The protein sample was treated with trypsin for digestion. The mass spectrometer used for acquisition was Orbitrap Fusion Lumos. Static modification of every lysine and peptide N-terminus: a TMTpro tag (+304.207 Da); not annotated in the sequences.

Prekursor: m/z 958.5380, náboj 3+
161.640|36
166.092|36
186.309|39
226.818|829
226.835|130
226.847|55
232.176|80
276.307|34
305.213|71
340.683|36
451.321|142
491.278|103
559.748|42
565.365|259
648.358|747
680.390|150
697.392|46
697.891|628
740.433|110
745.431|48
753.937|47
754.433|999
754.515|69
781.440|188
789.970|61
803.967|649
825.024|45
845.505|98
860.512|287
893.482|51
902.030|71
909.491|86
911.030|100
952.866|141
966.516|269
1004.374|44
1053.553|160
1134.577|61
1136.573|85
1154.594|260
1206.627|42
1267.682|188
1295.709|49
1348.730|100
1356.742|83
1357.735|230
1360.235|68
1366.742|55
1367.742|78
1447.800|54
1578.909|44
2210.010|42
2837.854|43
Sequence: ADEKGADVLVLTSGQTDNK
How sure: very strong
Close rivals: none
Mods: only the fixed ones
Chemical formula: C105[13C]21H212N26[15N]6O42
Precursor error: -1.5 ppm
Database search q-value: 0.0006
Precursor neutral mass: 2872.592 Da
Stretches of unproven order: A1-D2, E3-D7
Assigned peaks:
161.640|36 "?"
166.092|36 "?"
186.309|39 "?"
226.818|829 "?"
226.835|130 "?"
226.847|55 "?"
232.176|80 "?"
276.307|34 "?"
305.213|71 "cleaved tag"
340.683|36 "?"
451.321|142 "y1"
491.278|103 "b2"
559.748|42 "?"
565.365|259 "y2"
648.358|747 "b7++"
680.390|150 "y3"
697.392|46 "?"
697.891|628 "b8++"
740.433|110 "y11++"
745.431|48 "b9-H2O++"
753.937|47 "?"
754.433|999 "b9++"
754.515|69 "?"
781.440|188 "y4"
789.970|61 "?"
803.967|649 "b10++"
825.024|45 "?"
845.505|98 "?"
860.512|287 "b11++"
893.482|51 "?"
902.030|71 "b12-H2O++"
909.491|86 "y5"
911.030|100 "b12++"
952.866|141 "p-NH3+++"
966.516|269 "y6"
1004.374|44 "?"
1053.553|160 "y7"
1134.577|61 "?"
1136.573|85 "y8-H2O"
1154.594|260 "y8"
1206.627|42 "?"
1267.682|188 "y9"
1295.709|49 "b7"
1348.730|100 "y10-H2O"
1356.742|83 "?"
1357.735|230 "?"
1360.235|68 "?"
1366.742|55 "y10"
1367.742|78 "y10 iso1"
1447.800|54 "?"
1578.909|44 "y12"
2210.010|42 "?"
2837.854|43 "?"